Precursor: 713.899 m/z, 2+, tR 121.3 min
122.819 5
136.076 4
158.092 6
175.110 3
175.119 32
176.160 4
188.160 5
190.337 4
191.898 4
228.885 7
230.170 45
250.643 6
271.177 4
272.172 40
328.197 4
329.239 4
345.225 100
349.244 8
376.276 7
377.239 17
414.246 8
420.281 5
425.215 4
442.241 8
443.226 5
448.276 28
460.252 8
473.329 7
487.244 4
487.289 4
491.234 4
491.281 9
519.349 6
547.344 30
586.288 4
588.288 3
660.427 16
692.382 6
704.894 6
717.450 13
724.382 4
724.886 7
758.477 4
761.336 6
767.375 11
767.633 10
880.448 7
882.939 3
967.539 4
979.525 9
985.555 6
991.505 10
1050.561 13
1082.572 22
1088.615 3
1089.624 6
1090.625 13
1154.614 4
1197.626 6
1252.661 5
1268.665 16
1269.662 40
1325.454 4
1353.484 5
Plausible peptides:
1. [TMT6plex]-FAVIGYSN[Deamidated]GLR, very high
Chemical formula: C63[13C]4H104N15[15N]O18; Calculated mass: 1425.7819 Da; Matched intensity: 58%; Order not shown by the fragments: Y6-S7, G9-L10
Marked peaks: 345.23 (y3), 230.17 (whole tag), 175.12 (y1), 547.34 (b3), 448.28 (b2), 1082.57 (b8), 377.24 (b1), 660.43 (b4), 717.45 (b5), 1050.56 (y10), 767.38 (y7), 979.53 (y9), 349.24 (a1), 442.24 (y4-H2O), 460.25 (y4), 880.45 (y8), 519.35 (a3), 704.89 (p-H2O++), 158.09 (y1-NH3), 420.28 (a2), 443.23 (y4-NH3), 136.08 (immonium Y), 967.54 (b7), 328.20 (y3-NH3), 271.18 (y2-NH3)

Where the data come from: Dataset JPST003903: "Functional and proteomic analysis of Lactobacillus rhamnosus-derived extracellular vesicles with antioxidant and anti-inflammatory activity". In terms of species, the sample is from Lacticaseibacillus rhamnosus. Proteolysis: trypsin. Fragmentation = HCD.